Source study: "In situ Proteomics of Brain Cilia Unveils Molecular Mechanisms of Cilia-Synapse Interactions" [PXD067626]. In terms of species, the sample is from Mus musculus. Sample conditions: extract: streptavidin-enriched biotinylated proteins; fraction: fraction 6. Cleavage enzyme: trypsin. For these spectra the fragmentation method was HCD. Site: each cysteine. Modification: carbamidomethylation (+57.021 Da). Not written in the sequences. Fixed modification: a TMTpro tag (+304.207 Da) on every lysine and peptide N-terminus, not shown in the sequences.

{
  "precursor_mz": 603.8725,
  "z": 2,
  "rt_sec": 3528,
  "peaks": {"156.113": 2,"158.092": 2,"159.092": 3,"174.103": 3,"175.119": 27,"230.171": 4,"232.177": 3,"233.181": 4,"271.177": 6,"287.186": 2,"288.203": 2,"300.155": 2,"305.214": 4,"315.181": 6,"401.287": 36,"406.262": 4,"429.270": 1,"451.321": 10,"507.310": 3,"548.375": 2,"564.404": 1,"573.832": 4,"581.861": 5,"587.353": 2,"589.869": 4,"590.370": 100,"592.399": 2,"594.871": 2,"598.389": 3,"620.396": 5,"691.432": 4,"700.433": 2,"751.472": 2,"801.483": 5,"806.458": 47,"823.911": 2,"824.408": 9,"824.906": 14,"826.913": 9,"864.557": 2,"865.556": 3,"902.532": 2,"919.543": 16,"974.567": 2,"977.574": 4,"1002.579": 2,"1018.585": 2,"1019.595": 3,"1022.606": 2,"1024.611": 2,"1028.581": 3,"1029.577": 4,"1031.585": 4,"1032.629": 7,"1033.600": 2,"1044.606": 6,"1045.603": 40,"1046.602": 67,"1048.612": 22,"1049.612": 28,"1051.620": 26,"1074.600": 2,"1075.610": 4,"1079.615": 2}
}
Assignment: TLTADILR (95%) or TTLADILR (5%)
The peaks leave doubt about the order of one residue pair.
Mods: only the fixed ones
Matched intensity: 29%
Bonds covered: 6 of 7
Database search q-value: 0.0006
From protein: Protein arginine methyltransferase NDUFAF7, mitochondrial (Ndufaf7, Q9CWG8)
Species: Mus musculus
Explained peaks for the leading candidate: 158.09 [y_1-NH3], 175.12 [y_1], 271.18 [y_2-NH3], 288.20 [y_2], 300.16 [internal ADI], 305.21 [tag ion], 401.29 [y_3], 406.26 [b_1], 587.35 [y_5], 592.40 [a_3], 594.87 [precursor-H2O++], 620.40 [b_3], 691.43 [b_4], 801.48 [y_7], 806.46 [b_5], 919.54 [b_6], 1032.63 [b_7]